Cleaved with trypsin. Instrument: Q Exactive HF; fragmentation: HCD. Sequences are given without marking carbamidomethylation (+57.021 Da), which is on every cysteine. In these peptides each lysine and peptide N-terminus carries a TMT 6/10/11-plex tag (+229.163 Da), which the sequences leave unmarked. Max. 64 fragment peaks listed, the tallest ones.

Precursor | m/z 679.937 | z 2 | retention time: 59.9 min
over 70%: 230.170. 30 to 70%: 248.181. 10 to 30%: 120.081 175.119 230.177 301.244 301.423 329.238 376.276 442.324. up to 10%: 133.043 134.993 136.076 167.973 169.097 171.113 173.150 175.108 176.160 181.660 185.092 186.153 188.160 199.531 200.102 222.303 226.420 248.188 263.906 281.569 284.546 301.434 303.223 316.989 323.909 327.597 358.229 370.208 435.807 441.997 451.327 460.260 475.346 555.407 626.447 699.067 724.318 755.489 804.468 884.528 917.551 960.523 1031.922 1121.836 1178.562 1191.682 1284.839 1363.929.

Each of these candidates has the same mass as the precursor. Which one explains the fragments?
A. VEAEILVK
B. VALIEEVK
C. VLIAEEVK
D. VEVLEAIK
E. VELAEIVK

Pick C, VLIAEEVK. Matched fragment ions of the b and y series: 4 for A, 6 for B, 10 for C, 2 for D and 4 for E.

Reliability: 0.99
Peak assignments: whole tag = 230.170, a1 = 301.244, b1 = 329.238, y1 = 376.276, b2 = 442.324, y2 = 475.346, b3 = 555.407, b4 = 626.447, b5 = 755.489, y5 = 804.468, b6 = 884.528, y6 = 917.551